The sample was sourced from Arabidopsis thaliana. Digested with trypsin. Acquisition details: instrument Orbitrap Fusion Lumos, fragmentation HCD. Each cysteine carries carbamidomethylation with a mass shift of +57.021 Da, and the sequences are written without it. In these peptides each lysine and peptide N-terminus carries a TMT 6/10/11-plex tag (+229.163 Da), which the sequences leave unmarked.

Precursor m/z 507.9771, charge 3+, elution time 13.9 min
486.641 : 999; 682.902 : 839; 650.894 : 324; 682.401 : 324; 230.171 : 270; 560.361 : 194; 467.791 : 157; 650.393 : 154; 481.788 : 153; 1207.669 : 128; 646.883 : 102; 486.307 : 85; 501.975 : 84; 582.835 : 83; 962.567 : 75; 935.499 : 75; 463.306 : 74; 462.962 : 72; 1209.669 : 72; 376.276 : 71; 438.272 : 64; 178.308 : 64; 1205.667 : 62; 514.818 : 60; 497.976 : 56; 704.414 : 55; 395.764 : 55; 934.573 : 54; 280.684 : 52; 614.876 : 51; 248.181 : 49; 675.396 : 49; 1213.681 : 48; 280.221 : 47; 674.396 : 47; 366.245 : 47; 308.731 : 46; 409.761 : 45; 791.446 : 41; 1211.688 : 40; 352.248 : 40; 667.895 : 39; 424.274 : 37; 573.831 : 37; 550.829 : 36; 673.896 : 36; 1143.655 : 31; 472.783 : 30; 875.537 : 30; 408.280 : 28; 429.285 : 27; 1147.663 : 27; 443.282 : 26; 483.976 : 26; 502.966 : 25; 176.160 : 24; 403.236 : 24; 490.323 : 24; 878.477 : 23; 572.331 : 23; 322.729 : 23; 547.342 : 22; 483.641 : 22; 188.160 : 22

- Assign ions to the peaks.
    376.276 y1
  463.306 y2
  560.361 y3
  280.684 y3(2+)
  704.414 y5
  791.446 y6
  878.477 y7
  935.499 y8
  322.729 b2(2+)
  366.245 b3(2+)
  409.761 b4(2+)
  875.537 b5
  438.272 b5(2+)
  962.567 b6
  481.788 b6(2+)
  573.831 b8(2+)
  472.783 b6-H2O(2+)
  934.573 a6
  501.975 parent-H2O(3+)
  230.171 intact tag

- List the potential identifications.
  KGSSGSPSK [99%]

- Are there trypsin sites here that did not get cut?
  1, located after K1.

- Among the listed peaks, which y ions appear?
  y1, y2, y3, y5, y6, y7 and y8.

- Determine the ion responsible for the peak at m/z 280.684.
  m/z 280.684 = y3(2+); the last 3 residues (PSK), charge 2+.

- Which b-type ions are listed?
  b2, b3, b4, b5, b6 and b8.